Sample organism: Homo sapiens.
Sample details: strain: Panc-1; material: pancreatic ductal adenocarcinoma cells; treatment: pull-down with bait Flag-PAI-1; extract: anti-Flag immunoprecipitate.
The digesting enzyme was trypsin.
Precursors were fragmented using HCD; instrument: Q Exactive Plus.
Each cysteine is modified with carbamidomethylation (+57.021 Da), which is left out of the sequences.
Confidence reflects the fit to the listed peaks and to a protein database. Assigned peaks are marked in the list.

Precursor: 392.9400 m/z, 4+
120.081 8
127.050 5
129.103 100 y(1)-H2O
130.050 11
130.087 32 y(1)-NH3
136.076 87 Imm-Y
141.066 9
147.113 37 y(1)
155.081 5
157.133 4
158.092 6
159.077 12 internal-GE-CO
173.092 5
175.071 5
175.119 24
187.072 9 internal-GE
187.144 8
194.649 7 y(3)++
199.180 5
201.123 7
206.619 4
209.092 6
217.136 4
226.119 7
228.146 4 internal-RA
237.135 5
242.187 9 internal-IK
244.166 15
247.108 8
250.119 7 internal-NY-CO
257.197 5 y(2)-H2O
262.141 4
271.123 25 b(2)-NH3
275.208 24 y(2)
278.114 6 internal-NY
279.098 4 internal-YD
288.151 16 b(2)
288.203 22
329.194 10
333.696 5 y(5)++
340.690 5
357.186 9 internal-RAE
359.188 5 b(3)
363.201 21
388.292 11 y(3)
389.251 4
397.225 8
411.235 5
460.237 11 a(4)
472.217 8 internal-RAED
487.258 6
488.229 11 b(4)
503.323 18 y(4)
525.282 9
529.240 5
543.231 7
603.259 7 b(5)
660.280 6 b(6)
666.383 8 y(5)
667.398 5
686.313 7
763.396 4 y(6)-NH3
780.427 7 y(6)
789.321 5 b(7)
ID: MRAEDGENYDIKK
Confidence in the match: 99%
Modifications: none
Monoisotopic mass: 1567.7301 Da
Precursor error: +0.5 ppm
Matched intensity: 65%
From protein: Tubulin-specific chaperone A (TBCA, O75347)
Neutral mass: 1567.731 Da
Order not shown by the fragments: M1-R2